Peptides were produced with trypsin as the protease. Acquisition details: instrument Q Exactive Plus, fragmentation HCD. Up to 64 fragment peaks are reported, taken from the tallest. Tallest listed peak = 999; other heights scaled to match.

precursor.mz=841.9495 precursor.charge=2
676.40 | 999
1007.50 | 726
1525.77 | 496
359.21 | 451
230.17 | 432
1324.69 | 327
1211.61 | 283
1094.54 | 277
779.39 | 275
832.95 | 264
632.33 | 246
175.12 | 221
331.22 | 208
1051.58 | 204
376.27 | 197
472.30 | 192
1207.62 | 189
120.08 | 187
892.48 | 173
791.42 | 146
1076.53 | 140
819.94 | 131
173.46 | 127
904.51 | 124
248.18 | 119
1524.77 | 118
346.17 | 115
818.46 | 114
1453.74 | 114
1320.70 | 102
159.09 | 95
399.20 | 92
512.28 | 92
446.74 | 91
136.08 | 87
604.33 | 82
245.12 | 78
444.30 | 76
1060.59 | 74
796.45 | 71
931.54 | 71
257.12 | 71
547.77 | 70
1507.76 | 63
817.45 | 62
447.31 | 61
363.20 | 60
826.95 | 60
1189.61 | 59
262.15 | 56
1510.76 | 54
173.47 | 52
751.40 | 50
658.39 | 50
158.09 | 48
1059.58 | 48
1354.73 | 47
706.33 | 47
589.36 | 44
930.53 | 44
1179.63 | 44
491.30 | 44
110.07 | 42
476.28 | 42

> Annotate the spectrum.
676.40,y6
1007.50,b6
359.21,b1
230.17,tag ion
1324.69,y11
1211.61,y10
1094.54,b7
779.39,b4
832.95,precursor-18(2+)
632.33,b3
175.12,y1
331.22,a1
1051.58,y9
472.30,b2
1207.62,b8
120.08,Imm-F
892.48,b5
791.42,y7
1076.53,b7-18
904.51,y8
346.17,y3-17
1320.70,b9
604.33,a3
245.12,y2-17
444.30,a2
363.20,y3
1189.61,b8-18
262.15,y2
751.40,a4
658.39,y6-18
158.09,y1-17
589.36,y5
1179.63,a8
476.28,y4

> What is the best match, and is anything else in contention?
{"[TMT6plex]-ELC[Carbamidomethyl]FLDSLLTSR": "near certain, 99%"}

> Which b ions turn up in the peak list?
b1, b2, b3, b4, b5, b6, b7, b8 and b9.